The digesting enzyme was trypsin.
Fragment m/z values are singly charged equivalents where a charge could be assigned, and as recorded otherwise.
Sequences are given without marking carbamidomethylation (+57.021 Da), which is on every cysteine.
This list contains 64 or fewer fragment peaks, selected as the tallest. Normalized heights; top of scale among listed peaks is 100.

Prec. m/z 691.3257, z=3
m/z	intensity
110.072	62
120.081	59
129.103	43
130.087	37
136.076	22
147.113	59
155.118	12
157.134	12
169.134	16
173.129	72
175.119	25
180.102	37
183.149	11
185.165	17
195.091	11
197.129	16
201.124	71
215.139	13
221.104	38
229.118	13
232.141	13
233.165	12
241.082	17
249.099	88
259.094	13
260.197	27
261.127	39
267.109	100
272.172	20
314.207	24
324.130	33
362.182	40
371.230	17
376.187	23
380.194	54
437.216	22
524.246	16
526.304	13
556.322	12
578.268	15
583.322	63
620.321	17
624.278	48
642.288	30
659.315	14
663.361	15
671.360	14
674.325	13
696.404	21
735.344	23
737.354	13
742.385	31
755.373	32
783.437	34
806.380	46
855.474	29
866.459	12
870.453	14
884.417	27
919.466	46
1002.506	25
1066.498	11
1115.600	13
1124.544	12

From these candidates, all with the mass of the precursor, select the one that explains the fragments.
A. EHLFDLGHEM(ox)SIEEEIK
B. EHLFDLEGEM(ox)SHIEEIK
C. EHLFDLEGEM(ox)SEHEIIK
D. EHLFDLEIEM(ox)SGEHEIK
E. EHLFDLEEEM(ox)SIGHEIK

Choice E, EHLFDLEEEM(ox)SIGHEIK. The b and y ion matches total 7 for A, 9 for B, 9 for C, 9 for D and 11 for E.

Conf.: 99%
Explained peaks: 110.072 -> immonium H; 120.081 -> immonium F; 129.103 -> y1-H2O+; 130.087 -> y1-NH3+; 147.113 -> y1+; 173.129 -> int SI-CO; 201.124 -> int SI; 229.118 -> int DL; 241.082 -> int EE-H2O; 249.099 -> b2-H2O+; 259.094 -> int EE; 260.197 -> y2+; 267.109 -> b2+; 324.130 -> int GHE; 362.182 -> b3-H2O+; 371.230 -> y3-H2O+; 376.187 -> int LFD; 380.194 -> b3+; 437.216 -> int IGHE; 526.304 -> y4+; 583.322 -> y5+; 624.278 -> b5-H2O+; 642.288 -> b5+; 696.404 -> y6+; 755.373 -> b6+; 783.437 -> y7+; 884.417 -> b7+